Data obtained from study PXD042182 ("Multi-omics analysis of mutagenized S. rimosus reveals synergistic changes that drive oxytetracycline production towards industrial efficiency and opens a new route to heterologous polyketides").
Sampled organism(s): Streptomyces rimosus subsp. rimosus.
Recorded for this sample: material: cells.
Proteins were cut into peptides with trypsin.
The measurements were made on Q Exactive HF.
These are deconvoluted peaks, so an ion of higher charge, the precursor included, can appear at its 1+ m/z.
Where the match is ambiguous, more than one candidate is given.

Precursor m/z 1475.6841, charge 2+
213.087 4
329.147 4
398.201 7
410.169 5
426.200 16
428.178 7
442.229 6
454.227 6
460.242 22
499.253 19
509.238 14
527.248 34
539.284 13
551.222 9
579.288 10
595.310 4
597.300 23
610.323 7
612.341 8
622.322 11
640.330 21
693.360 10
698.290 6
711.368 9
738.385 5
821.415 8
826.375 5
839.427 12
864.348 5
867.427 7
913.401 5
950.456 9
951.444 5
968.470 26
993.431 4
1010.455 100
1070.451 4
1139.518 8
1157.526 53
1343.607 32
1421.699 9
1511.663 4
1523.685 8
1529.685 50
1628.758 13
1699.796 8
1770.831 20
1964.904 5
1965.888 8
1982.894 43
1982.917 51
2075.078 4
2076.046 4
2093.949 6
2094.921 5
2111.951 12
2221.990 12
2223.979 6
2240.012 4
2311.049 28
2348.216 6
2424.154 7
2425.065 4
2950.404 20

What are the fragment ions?
460.24 → y4
597.30 → y5 +H
826.38 → y7 +ND
913.40 → y8 +S
1010.46 → y9 +P
1157.53 → y10 +F
1343.61 → y11 +W
1529.69 → y12 +W
1628.76 → y13 +V
1699.80 → y14 +A
1770.83 → y15 +A
1982.89 → y17 +PD
2111.95 → y18 +E
2240.01 → y19 +Q
2311.05 → y20 +A
2424.15 → y21 +I
428.18 → b5
527.25 → b6 +V
640.33 → b7 +I
711.37 → b8 +A
839.43 → b9 +Q
968.47 → b10 +E
1421.70 → b15
442.23 → y4-H2O
579.29 → y5-H2O
993.43 → y9-NH3
1139.52 → y10-H2O
1511.66 → y12-H2O
1964.90 → y17-H2O
1965.89 → y17-NH3
2093.95 → y18-H2O
2094.92 → y18-NH3
410.17 → b5-H2O
509.24 → b6-H2O
622.32 → b7-H2O
693.36 → b8-H2O
821.42 → b9-H2O
950.46 → b10-H2O
951.44 → b10-NH3
499.25 → a6
612.34 → a7
213.09 → internal PD
329.15 → internal AQE
426.20 → internal AQEP
454.23 → internal PDAAV
539.28 → internal PDGGVI
551.22 → internal PSNDH

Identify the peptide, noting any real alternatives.
TPDGGVIAQEPDAAVWWFPSNDHPTDK
ID confidence: almost certain

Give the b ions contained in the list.
b5, b6, b7, b8, b9, b10 and b15.

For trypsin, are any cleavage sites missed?
None present.

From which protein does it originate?
Aminopeptidase N (pepN1, A0ABY3YV62), residues 147 to 173.